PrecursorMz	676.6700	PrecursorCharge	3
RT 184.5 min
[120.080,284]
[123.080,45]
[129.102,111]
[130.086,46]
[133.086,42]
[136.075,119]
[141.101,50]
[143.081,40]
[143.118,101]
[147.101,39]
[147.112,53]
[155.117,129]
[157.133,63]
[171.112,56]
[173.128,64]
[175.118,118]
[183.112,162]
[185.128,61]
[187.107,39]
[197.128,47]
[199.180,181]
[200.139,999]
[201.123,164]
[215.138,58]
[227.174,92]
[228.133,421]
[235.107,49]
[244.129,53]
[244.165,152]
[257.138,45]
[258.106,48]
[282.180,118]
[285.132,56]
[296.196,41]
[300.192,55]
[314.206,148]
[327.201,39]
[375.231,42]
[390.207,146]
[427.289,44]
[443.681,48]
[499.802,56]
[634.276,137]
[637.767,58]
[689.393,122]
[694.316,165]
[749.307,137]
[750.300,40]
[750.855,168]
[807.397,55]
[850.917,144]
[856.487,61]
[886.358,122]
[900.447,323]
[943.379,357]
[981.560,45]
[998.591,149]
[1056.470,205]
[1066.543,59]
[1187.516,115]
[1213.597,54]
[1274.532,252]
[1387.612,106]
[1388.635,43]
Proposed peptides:
1. NIVSLLLSMLGHDEDNTR selected as M+1 - 0.85
PTMs: none
Molecular formula: C85H143N25O30S
Calculated monoisotopic mass: 2026.0153 Da
Matched intensity: 70%
Source protein: Stalled ribosome sensor GCN1 (GCN1, Q92616)
Neutral mass: 2026.988 Da (M+1 peak)
Explained peaks: 175.118 y1 +R; 390.207 y3 +NT; 634.276 y5 +ED; 749.307 y6 +D; 886.358 y7 +H; 443.681 y7++; 943.379 y8 +G; 1056.470 y9 +L; 1187.516 y10 +M; 1274.532 y11 +S; 637.767 y11++; 1387.612 y12 +L; 694.316 y12++; 750.855 y13++ +L; 807.397 y14++ +L; 850.917 y15++ +S; 900.447 y16++ +V; 228.133 b2 +NI; 327.201 b3 +V; 200.139 a2; 143.118 internal LG-CO; 171.112 internal LG; 173.128 internal SL-CO; 183.112 internal SL-H2O; 187.107 internal VS; 199.180 internal LL-CO; 201.123 internal SL; 227.174 internal LL; 282.180 internal IVS-H2O; 296.196 internal SLL-H2O; 300.192 internal IVS; 314.206 internal SLL; 427.289 internal SLLL

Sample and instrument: The sample is from Homo sapiens. Proteolytic enzyme: trypsin. Precursor fragmentation: HCD.